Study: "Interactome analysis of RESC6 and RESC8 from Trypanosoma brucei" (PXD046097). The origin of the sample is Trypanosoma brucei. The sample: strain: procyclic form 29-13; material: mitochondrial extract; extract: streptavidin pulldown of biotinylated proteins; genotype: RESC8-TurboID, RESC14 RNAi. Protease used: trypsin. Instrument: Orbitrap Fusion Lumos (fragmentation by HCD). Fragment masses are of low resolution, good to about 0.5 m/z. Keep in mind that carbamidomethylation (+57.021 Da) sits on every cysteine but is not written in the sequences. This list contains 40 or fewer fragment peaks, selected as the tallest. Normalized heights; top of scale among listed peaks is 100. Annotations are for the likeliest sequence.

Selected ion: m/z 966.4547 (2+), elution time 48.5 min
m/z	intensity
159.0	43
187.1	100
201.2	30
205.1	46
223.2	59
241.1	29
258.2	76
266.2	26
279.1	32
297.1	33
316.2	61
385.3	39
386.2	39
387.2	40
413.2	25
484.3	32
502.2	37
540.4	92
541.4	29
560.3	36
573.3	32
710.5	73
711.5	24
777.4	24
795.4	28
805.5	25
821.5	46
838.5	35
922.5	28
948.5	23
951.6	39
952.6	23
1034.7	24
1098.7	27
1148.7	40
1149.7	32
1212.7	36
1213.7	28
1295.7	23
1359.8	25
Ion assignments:
540.4  y4
710.5  y6
838.5  y7
951.6  y8
1098.7  y9
1212.7  y10
1359.8  y11
187.1  b2
258.2  b3
387.2  b4
502.2  b5
573.3  b6
385.3  y3-H2O
386.2  y3-NH3
821.5  y7-NH3
241.1  b3-NH3
484.3  b5-H2O
159.0  a2
541.4  y4 M+1
711.5  y6 M+1
952.6  y8 M+1
1213.7  y10 M+1
Candidate sequences:
1. DAAEDAFNM[Oxidation]LQGIHQQK (prob. 99%)
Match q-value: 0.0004
Taxon: Trypanosoma brucei
Neutral mass: 1930.895 Da
Order taken from the database: D1-A2, G12-I13, H14-K17